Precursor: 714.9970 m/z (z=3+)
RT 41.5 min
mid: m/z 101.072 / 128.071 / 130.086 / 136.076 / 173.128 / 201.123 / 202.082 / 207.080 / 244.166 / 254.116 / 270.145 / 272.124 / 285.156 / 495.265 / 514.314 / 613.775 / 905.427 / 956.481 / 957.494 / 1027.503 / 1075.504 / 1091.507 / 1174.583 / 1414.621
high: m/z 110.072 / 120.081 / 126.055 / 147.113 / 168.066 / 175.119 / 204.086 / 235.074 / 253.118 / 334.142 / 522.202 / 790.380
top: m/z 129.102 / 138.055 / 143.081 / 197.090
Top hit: M[Oxidation]SVTEGGVQFAETM[Oxidation]EGGRPK
Probability correct: 90%
Modifications: oxidation on M1 and oxidation on M14 | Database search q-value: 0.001 | Measured neutral mass: 2141.969 Da
Peak labels: {"imm(Q)": 101.072, "imm(F)": 120.081, "y1-H2O+": 129.102, "y1-NH3+": 130.086, "y1+": 147.113, "a2+": 207.080, "b2+": 235.074, "y2+": 244.166, "b3-CH4SO+": 270.145, "int GVQ": 285.156, "b3+": 334.142, "y5+": 514.314, "y7+": 790.380, "y17++": 905.427, "y9-CH4SO+": 956.481, "y10+": 1091.507, "y11-CH4SO+": 1174.583}

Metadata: The sample was taken from Drosophila melanogaster. Peptides were produced with trypsin as the protease. The instrument in this experiment was Q Exactive; ions were fragmented by HCD.